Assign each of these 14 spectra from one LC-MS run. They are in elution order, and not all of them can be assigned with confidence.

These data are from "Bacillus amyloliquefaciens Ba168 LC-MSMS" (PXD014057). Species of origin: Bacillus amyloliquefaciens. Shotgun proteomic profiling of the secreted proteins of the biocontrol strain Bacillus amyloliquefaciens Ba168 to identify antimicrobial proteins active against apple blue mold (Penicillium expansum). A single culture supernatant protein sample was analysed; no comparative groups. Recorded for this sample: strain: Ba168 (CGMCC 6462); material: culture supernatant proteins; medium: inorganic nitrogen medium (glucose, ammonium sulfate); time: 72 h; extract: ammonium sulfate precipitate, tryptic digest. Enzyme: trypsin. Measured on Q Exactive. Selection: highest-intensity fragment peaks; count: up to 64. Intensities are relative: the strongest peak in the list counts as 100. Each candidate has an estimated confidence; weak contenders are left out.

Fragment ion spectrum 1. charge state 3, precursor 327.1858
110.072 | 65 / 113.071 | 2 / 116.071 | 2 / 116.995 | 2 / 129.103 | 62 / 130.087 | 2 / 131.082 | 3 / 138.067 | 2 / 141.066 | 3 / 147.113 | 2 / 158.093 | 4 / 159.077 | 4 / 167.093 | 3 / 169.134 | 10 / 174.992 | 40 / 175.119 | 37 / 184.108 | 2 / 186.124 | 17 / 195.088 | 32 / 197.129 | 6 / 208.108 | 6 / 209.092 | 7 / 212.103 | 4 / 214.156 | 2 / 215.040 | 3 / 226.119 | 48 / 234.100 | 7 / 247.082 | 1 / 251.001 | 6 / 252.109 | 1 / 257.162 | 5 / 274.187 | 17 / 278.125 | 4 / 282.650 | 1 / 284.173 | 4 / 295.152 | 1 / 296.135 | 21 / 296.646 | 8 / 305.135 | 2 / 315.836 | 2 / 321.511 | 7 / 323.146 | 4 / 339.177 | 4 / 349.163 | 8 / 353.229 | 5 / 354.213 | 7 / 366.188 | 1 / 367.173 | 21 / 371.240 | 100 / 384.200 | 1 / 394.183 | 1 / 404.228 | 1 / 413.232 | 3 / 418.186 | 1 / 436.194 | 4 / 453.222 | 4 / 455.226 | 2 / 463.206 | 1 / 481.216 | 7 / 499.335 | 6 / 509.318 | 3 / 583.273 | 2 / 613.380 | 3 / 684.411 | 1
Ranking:
  HGTANKPVR (99%)
Peak labels:
immonium H: 110.07
GT-CO internal: 131.08
GT-H2O internal: 141.07
y1-NH3: 158.09
GT internal: 159.08
a2: 167.09
PV-CO internal: 169.13
y1: 175.12
y3++: 186.12
b2: 195.09
PV internal: 197.13
y2-NH3: 257.16
y2: 274.19
b3-H2O: 278.13
b3: 296.14
b6-NH3++: 296.65
precursor-NH3+++: 321.51
a4: 339.18
b4-H2O: 349.16
y3-H2O: 353.23
y3-NH3: 354.21
b4: 367.17
y3: 371.24
y8-NH3++: 413.23
a5: 453.22
b5-H2O: 463.21
b5: 481.22
y4: 499.34
y5: 613.38
y6: 684.41

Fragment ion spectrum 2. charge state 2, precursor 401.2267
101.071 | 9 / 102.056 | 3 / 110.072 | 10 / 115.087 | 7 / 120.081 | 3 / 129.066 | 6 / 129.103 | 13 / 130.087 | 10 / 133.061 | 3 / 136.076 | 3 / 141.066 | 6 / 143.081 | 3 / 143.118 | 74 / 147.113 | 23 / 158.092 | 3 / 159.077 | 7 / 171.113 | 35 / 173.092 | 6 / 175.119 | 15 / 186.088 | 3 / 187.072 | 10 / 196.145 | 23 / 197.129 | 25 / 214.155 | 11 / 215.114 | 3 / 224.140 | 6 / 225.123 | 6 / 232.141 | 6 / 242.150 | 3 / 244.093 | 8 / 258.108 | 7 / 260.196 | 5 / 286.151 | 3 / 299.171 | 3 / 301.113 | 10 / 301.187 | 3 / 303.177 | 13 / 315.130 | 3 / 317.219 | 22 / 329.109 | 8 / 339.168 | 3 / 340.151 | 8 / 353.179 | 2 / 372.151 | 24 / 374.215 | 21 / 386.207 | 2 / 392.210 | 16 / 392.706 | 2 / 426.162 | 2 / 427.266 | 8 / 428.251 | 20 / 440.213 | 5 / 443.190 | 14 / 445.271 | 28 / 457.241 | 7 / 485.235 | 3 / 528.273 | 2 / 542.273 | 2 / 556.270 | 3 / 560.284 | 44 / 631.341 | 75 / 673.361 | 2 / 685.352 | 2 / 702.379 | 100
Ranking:
  VAADQGIK (99%)
Peak labels:
immonium Q: 101.07
AA-CO internal: 115.09
y1-H2O: 129.10
y1-NH3: 130.09
AA internal: 143.08
a2: 143.12
y1: 147.11
QG-CO internal: 158.09
AD-CO internal: 159.08
b2: 171.11
QG internal: 186.09
AD internal: 187.07
a3: 214.16
b3-H2O: 224.14
b3: 242.15
DQ internal: 244.09
AAD internal: 258.11
y2: 260.20
QGI internal: 299.17
DQG internal: 301.11
ADQ internal: 315.13
y3: 317.22
b4-H2O: 339.17
ADQG internal: 372.15
y4-H2O: 427.27
y4-NH3: 428.25
a5: 457.24
b5: 485.24
y6: 631.34
y7-NH3: 685.35
y7: 702.38

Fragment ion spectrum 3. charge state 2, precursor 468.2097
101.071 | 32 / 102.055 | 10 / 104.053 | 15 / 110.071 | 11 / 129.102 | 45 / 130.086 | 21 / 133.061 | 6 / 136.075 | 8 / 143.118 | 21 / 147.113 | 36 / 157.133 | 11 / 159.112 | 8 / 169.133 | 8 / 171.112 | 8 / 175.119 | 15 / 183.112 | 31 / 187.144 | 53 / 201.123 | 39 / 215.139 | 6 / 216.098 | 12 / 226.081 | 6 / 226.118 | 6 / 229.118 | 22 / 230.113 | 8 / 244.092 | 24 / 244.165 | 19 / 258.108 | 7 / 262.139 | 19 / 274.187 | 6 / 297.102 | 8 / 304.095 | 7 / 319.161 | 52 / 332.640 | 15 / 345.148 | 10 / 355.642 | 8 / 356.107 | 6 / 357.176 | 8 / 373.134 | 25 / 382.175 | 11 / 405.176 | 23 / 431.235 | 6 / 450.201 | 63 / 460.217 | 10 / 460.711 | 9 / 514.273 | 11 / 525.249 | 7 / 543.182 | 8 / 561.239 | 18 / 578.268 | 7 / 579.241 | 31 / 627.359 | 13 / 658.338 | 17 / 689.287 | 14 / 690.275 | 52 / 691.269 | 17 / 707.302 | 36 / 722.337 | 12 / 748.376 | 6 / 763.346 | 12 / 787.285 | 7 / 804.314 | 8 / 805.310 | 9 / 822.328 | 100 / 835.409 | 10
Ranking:
  LDQEMGDK (99%)
Peak labels:
immonium Q: 101.07
immonium E: 102.06
immonium M: 104.05
y1-H2O: 129.10
y1-NH3: 130.09
y1: 147.11
a2: 201.12
DQ-CO internal: 216.10
b2: 229.12
QE-CO internal: 230.11
DQ internal: 244.09
QE internal: 258.11
y2: 262.14
MGD internal: 304.10
y3: 319.16
y6-H2O++: 345.15
b3: 357.18
DQE internal: 373.13
y4: 450.20
y5: 579.24
y6-H2O: 689.29
y6-NH3: 690.28
y6: 707.30
y7-H2O: 804.31
y7: 822.33

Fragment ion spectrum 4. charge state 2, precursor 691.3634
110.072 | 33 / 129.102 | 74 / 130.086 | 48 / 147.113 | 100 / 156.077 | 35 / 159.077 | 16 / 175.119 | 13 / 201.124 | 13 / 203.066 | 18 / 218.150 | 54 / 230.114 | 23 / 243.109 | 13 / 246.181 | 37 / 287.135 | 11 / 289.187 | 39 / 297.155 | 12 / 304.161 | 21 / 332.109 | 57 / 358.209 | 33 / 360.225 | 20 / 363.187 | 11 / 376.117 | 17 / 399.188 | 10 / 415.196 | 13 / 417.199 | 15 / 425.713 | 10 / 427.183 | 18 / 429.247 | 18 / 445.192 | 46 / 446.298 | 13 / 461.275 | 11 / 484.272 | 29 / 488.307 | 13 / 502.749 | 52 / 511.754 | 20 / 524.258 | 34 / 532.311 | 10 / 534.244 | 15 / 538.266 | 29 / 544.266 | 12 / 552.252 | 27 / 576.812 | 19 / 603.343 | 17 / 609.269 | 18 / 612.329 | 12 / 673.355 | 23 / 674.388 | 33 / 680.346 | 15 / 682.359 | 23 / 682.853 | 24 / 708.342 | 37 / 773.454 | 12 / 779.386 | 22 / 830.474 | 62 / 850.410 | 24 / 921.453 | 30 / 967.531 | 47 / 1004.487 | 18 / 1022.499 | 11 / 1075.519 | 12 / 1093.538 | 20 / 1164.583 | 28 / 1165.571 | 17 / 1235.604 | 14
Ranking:
  TGAGQHGVAAATAAAK (99%)
Peak labels:
immonium H: 110.07
y1-H2O: 129.10
y1-NH3: 130.09
y1: 147.11
b2: 159.08
y2-NH3: 201.12
y2: 218.15
b3: 230.11
b4: 287.14
y3: 289.19
y4: 360.23
b5: 415.20
b10-NH3++: 417.20
b10++: 425.71
y5: 461.28
y11++: 484.27
b12-H2O++: 502.75
b12++: 511.75
a6: 524.26
y6: 532.31
b6-H2O: 534.24
b13-H2O++: 538.27
b6: 552.25
y13++: 576.81
y7: 603.34
b7: 609.27
y14++: 612.33
y8: 674.39
a8: 680.35
precursor-H2O++: 682.36
precursor-NH3++: 682.85
b8: 708.34
y9: 773.45
b9: 779.39
y10: 830.47
b10: 850.41
b11: 921.45
y11: 967.53
b12-H2O: 1004.49
b12: 1022.50
b13-H2O: 1075.52
b13: 1093.54
b14: 1164.58
b15: 1235.60

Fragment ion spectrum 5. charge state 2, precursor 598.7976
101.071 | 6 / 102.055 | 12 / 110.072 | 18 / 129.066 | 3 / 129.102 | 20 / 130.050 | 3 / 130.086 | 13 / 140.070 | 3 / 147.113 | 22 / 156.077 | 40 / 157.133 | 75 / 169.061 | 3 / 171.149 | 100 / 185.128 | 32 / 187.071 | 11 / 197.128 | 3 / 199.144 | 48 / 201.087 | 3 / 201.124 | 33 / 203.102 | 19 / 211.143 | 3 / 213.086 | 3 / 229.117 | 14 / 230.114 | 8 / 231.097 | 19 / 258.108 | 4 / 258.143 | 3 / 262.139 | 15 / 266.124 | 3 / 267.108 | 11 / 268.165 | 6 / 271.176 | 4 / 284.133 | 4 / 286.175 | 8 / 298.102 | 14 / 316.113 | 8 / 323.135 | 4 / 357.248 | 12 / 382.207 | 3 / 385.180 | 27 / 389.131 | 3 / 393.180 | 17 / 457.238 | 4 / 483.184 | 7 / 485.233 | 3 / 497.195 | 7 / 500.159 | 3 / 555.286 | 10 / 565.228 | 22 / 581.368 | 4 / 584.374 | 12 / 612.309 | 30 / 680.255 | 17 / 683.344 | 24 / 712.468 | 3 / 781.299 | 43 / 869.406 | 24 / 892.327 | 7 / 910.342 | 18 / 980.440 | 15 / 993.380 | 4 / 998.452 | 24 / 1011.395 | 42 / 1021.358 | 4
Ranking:
  VVEGEAGGITQH (99%)
Peak labels:
immonium Q: 101.07
immonium E: 102.06
immonium H: 110.07
y1: 156.08
a2: 171.15
b2: 199.14
GEA internal: 258.11
y2-H2O: 266.12
y2-NH3: 267.11
y2: 284.13
EGE-H2O internal: 298.10
EGE internal: 316.11
y3: 385.18
y5: 555.29
y6: 612.31
y7: 683.34
y9: 869.41
y10-H2O: 980.44
y10: 998.45

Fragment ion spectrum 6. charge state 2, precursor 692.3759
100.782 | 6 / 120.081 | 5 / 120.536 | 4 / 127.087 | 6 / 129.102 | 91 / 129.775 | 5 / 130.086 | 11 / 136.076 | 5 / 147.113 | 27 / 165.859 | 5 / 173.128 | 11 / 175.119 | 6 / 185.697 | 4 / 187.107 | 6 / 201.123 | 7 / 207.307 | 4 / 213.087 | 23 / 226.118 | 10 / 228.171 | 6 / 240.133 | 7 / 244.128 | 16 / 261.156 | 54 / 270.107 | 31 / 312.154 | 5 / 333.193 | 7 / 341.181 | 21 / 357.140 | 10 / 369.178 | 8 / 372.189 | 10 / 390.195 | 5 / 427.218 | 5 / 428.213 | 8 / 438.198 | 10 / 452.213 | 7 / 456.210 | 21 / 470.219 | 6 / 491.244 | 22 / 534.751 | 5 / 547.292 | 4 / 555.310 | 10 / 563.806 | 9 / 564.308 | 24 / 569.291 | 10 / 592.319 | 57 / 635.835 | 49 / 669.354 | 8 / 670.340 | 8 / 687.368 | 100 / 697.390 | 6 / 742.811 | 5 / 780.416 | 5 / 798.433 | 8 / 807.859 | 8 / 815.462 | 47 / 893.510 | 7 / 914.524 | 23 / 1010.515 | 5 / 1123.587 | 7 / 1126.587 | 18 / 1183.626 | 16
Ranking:
  LSGPDVKPVTENK (99%)
Peak labels:
y1-H2O: 129.10
y1-NH3: 130.09
y1: 147.11
a2: 173.13
b2: 201.12
PD internal: 213.09
VK internal: 228.17
b3-H2O: 240.13
y2-NH3: 244.13
y2: 261.16
GPD internal: 270.11
PDV internal: 312.15
SGPD internal: 357.14
GPDV internal: 369.18
y3-H2O: 372.19
y3: 390.20
PVTE internal: 427.22
b5-H2O: 452.21
b5: 470.22
y4: 491.24
y10++: 563.81
b6: 569.29
y11++: 592.32
y12++: 635.84
y6-H2O: 669.35
y6-NH3: 670.34
y6: 687.37
b7: 697.39
y7-NH3: 798.43
y7: 815.46
b9: 893.51
y8: 914.52
b11: 1123.59
y11: 1183.63

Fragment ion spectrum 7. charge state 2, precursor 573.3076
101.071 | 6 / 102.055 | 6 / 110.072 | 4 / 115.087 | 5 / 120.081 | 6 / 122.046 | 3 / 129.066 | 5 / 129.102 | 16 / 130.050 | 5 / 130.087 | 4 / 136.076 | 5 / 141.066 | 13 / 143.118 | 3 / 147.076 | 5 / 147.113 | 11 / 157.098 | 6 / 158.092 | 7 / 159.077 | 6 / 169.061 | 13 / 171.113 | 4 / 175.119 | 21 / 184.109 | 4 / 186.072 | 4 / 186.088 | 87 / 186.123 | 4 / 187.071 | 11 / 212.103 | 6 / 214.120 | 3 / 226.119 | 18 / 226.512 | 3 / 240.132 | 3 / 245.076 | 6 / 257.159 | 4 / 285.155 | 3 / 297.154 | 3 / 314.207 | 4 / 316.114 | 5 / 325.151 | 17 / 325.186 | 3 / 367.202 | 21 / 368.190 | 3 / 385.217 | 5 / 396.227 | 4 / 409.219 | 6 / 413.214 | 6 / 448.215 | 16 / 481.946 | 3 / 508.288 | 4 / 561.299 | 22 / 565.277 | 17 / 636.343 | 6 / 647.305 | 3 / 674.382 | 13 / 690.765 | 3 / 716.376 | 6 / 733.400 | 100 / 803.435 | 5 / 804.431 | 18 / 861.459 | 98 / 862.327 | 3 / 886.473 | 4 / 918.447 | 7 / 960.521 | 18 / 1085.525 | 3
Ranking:
  ANVGAPQVAYR (99%)
Peak labels:
immonium Q: 101.07
GA internal: 129.07
VG-CO internal: 129.10
immonium Y: 136.08
VA-CO internal: 143.12
VG internal: 157.10
a2: 158.09
b2-NH3: 169.06
VA internal: 171.11
y1: 175.12
b2: 186.09
NV-CO internal: 186.12
NV internal: 214.12
PQ internal: 226.12
a3: 257.16
b3: 285.16
APQ internal: 297.15
b4-NH3: 325.15
PQV internal: 325.19
y6++: 367.20
a5: 385.22
APQV internal: 396.23
y3: 409.22
b5: 413.21
y4: 508.29
y5: 636.34
y6-NH3: 716.38
y6: 733.40
y7: 804.43
y8: 861.46
y9: 960.52

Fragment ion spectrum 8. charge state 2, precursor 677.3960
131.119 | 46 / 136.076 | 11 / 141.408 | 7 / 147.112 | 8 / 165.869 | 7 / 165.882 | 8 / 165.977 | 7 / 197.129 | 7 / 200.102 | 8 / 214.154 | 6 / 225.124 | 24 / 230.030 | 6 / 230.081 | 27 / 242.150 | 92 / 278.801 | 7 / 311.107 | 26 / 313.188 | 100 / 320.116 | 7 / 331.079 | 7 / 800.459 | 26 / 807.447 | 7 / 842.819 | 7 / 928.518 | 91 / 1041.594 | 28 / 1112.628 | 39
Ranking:
  IQAIGAGALNQAVK (90%)
Peak labels:
y1: 147.11
QA internal: 200.10
a2: 214.15
b2-NH3: 225.12
b2: 242.15
b3: 313.19
y8: 800.46
y10: 928.52
y11: 1041.59
y12: 1112.63

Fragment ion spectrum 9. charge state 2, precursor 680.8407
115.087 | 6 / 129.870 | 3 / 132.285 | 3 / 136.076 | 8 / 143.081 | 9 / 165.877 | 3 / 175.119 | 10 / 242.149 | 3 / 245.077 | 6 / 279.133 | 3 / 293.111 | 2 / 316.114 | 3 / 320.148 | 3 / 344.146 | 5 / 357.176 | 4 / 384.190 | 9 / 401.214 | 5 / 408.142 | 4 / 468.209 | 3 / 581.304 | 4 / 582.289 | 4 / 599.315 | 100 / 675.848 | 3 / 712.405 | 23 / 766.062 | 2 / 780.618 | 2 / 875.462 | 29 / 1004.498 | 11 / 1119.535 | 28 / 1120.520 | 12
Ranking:
  AAVDEYIPTPER (99%)
Peak labels:
a2: 115.09
immonium Y: 136.08
b2: 143.08
y1: 175.12
b3: 242.15
DE internal: 245.08
EY internal: 293.11
VDE internal: 344.15
b4: 357.18
y3-NH3: 384.19
y3: 401.21
DEY internal: 408.14
b5-H2O: 468.21
y5-H2O: 581.30
y5-NH3: 582.29
y5: 599.32
y6: 712.41
y7: 875.46
y8: 1004.50
y9: 1119.54

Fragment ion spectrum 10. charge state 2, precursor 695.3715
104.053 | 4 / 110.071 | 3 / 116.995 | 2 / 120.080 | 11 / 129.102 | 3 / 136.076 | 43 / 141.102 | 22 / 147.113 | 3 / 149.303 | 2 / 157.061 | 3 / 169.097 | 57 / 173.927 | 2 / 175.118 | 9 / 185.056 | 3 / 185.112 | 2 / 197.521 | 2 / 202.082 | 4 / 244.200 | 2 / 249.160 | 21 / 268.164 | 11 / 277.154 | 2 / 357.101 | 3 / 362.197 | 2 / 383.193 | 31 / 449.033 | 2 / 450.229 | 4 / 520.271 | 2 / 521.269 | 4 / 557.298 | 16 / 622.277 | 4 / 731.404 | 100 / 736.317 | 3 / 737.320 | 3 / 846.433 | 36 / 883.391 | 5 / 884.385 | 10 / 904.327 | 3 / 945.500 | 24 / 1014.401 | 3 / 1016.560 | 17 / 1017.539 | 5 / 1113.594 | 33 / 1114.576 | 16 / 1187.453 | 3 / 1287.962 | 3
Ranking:
  IYPAVDPLASTSR (99%)
Peak labels:
immonium Y: 136.08
PA-CO internal: 141.10
PA internal: 169.10
y1: 175.12
a2: 249.16
PAV internal: 268.16
b2: 277.15
PAVD internal: 383.19
y4: 450.23
y5: 521.27
y11++: 557.30
y7: 731.40
y8: 846.43
y9: 945.50
y11: 1113.59

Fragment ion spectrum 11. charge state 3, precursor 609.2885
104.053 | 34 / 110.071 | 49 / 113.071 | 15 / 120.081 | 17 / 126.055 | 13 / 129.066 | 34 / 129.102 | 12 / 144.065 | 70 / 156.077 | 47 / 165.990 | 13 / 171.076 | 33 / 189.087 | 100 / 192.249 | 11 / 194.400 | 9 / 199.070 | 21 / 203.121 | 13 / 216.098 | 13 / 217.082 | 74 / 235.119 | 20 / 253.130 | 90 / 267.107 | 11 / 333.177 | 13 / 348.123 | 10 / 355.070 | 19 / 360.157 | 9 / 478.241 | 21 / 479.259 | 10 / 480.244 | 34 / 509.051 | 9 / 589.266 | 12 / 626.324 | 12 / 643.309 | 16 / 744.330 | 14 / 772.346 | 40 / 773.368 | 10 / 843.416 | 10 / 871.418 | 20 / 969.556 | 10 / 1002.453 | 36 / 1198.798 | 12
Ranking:
  DTGSSQFFIVHEPQPH (90%)
Peak labels:
immonium H: 110.07
immonium F: 120.08
y1: 156.08
a2: 189.09
b2-H2O: 199.07
SQ internal: 216.10
b2: 217.08
y2-H2O: 235.12
y2: 253.13
HE internal: 267.11
y4: 478.24
IVHE internal: 479.26
y7: 843.42

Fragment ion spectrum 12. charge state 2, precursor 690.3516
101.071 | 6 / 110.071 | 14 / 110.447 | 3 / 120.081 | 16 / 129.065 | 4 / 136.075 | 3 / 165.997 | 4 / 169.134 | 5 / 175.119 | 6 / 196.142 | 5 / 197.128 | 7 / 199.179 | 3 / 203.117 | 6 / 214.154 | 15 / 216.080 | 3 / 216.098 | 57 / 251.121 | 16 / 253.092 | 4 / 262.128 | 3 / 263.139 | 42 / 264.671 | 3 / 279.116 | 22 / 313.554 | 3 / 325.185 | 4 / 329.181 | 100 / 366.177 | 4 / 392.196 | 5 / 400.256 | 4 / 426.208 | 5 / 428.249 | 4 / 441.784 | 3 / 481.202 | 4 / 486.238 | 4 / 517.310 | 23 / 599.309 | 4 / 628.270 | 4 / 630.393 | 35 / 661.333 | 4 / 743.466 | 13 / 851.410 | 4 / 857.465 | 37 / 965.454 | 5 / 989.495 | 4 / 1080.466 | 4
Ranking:
  FMIMPVGAPNFR (55%)
Peak labels:
immonium F: 120.08
y1: 175.12
a2: 251.12
b2: 279.12
PVGA internal: 325.19
b3: 392.20
y9-NH3++: 486.24
y6: 661.33
y8: 857.47

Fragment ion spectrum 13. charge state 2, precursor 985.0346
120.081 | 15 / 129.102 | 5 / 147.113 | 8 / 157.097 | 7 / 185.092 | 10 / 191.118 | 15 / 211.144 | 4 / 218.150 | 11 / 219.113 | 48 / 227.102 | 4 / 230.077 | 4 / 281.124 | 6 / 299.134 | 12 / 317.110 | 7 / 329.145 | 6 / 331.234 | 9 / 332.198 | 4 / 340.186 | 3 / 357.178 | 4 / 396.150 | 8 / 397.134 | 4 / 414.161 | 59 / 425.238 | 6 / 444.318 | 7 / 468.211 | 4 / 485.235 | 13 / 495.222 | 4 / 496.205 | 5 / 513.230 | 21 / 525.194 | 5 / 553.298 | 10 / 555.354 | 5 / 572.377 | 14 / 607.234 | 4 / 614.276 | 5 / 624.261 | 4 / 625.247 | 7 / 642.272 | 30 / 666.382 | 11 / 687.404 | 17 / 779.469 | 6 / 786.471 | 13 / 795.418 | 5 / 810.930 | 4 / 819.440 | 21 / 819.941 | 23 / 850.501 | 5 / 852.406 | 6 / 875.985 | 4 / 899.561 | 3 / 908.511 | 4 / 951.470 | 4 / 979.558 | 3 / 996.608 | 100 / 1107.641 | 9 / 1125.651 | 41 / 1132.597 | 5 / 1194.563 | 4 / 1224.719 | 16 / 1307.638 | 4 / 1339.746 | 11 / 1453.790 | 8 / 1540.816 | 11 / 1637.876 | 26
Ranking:
  FAIPSNDVEPIVDQLLAK (99%)
Peak labels:
immonium F: 120.08
y1-H2O: 129.10
y1: 147.11
PS-CO internal: 157.10
PS internal: 185.09
a2: 191.12
IP internal: 211.14
y2: 218.15
b2: 219.11
EP internal: 227.10
ND internal: 230.08
PSN-H2O internal: 281.12
PSN internal: 299.13
SND internal: 317.11
NDV internal: 329.15
y3: 331.23
b3: 332.20
EPI internal: 340.19
DQL internal: 357.18
PSND internal: 414.16
PIVD internal: 425.24
y4: 444.32
PSNDV internal: 513.23
PIVDQ internal: 553.30
y5-NH3: 555.35
y5: 572.38
PSNDVE internal: 642.27
PIVDQL internal: 666.38
y6: 687.40
y7: 786.47
y15-NH3++: 810.93
y15++: 819.44
y15++ 13C: 819.94
y16++: 875.99
y8: 899.56
y9: 996.61
y10-H2O: 1107.64
y10: 1125.65
y11: 1224.72
y12: 1339.75
y13: 1453.79
y14: 1540.82
y15: 1637.88

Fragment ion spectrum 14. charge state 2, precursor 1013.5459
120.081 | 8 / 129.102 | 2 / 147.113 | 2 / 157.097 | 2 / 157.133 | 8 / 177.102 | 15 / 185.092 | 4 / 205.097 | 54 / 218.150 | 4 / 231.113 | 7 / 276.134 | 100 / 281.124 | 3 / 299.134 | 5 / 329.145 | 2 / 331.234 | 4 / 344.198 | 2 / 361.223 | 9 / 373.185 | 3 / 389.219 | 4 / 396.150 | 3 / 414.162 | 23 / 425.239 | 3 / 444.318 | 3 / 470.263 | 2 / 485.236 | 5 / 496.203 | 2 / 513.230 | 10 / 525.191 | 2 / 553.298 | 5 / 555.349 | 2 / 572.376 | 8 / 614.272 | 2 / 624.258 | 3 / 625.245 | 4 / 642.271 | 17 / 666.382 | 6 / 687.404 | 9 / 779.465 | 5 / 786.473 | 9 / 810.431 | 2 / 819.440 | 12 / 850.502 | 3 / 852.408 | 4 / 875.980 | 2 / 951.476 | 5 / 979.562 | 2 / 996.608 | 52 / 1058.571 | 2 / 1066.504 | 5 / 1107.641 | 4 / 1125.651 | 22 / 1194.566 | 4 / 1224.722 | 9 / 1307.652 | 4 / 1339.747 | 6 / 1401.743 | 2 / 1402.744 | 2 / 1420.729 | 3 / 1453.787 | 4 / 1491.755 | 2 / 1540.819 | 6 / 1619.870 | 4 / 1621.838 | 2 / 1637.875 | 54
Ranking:
  GFAIPSNDVEPIVDQLLAK (99%)
Peak labels:
immonium F: 120.08
y1-H2O: 129.10
y1: 147.11
PS-CO internal: 157.10
a2: 177.10
PS internal: 185.09
b2: 205.10
y2: 218.15
b3: 276.13
PSN-H2O internal: 281.12
PSN internal: 299.13
NDV internal: 329.15
y3: 331.23
a4: 361.22
b4: 389.22
PSND internal: 414.16
PIVD internal: 425.24
y4: 444.32
DQLL internal: 470.26
PSNDV internal: 513.23
PIVDQ internal: 553.30
y5-NH3: 555.35
y5: 572.38
PSNDVE internal: 642.27
PIVDQL internal: 666.38
y6: 687.40
y7: 786.47
y15-H2O++: 810.43
y15++: 819.44
y16++: 875.98
y9: 996.61
y10-H2O: 1107.64
y10: 1125.65
y11: 1224.72
y12: 1339.75
y13: 1453.79
y14: 1540.82
y15-H2O: 1619.87
y15: 1637.88